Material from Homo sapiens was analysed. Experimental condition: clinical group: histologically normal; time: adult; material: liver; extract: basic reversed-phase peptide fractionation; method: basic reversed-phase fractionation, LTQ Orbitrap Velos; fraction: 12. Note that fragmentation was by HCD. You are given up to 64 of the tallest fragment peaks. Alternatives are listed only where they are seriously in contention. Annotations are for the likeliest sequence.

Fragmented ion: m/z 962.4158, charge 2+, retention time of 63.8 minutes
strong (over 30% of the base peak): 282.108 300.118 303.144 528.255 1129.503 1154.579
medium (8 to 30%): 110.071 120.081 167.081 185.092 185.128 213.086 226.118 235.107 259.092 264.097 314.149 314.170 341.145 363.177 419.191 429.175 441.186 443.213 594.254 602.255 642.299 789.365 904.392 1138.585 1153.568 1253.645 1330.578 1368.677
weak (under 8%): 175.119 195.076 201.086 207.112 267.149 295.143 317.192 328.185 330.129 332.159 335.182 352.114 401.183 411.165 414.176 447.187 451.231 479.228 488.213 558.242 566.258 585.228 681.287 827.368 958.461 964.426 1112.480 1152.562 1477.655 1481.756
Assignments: y2 (303.144), y4 (528.255), y5 (642.299), y6 (789.365), y7 (904.392), y9 (1129.503), y11 (1330.578), y12 (1477.655), b2 (213.086), b3 (300.118), b4 (447.187), b5 (594.254), b6 (681.287), y3-NH3 (414.176), y9-NH3 (1112.480), b2-H2O (195.076), b3-H2O (282.108), b4-H2O (429.175), a2 (185.092), a4 (419.191), a5 (566.258), internal-SF-CO (207.112), internal-PQ (226.118), internal-SF (235.107), internal-FF-CO (267.149), internal-FF (295.143), internal-PSF-H2O (314.149), internal-PSF (332.159), internal-PQD (341.145), internal-PQH (363.177), internal-PSFF (479.228), internal-PQDF (488.213), internal-PQDFN (602.255), imm. H (110.071), imm. F (120.081)
Possible identities: {"DPSFFSNPQDFNPQHF": "almost certain, 99%"}
PTMs: none
Molecular formula: C89H114N22O27
Precursor error: -2.8 ppm
Matched intensity: 62%
Residues whose order the peaks leave open: D1-P2, P8-Q9, P13-Q14, H15-F16